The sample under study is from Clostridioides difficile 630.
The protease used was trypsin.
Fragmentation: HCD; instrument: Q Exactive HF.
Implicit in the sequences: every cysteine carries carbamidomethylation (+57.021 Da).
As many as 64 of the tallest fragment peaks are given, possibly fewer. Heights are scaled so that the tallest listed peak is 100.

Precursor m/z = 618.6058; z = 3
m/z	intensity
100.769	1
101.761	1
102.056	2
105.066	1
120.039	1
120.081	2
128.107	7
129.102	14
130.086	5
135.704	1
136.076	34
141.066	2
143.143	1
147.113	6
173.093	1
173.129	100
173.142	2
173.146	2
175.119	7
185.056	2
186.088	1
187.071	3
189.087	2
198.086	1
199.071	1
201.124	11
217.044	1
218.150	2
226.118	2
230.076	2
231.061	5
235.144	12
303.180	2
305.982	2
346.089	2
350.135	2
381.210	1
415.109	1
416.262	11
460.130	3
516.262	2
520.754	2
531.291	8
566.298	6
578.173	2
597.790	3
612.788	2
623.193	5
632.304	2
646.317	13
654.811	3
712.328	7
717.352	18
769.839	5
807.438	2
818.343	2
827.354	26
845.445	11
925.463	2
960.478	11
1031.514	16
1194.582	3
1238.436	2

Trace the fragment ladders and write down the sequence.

Precursor (3+) at m/z 618.6058: neutral mass 1852.796 Da.

y fragments, read from the C-terminus, starting with one water and one proton (19.018):
y1 175.119: +156.101 = R
y2 303.180: +128.061 = Q
y3 416.262: +113.082 = L/I
y4 531.291: +115.029 = D
y5 646.317: +115.026 = D
y6 717.352: +71.035 = A
y7 845.445: +128.093 = K
y8 960.478: +115.033 = D
y9 1031.514: +71.036 = A
y10 1194.582: +163.068 = Y
Step from the last y ion to MH+: 659.22 = an open gap

These steps get as far as {659.22}YADKADDLQR, leaving the gaps open. I and L are not distinguished.

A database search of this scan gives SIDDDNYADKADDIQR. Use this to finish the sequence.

- SIDDDN: calculated 659.240, observed 659.22
The whole peptide comes to 1852.808 Da, against 1852.796 measured.

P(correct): 0.90
What each peak is:
mz,ion
136.076,immonium Y
173.129,a2
175.119,y1
187.071,int AD
201.124,b2
230.076,int DN
231.061,int DD
303.180,y2
346.089,int DDD
350.135,int YAD
416.262,y3
460.130,int DDDN
516.262,y9++
531.291,y4
597.790,y10++
646.317,y5
654.811,y11++
712.328,y12++
717.352,y6
769.839,y13++
818.343,y14-H2O++
827.354,y14++
845.445,y7
960.478,y8
1031.514,y9
1194.582,y10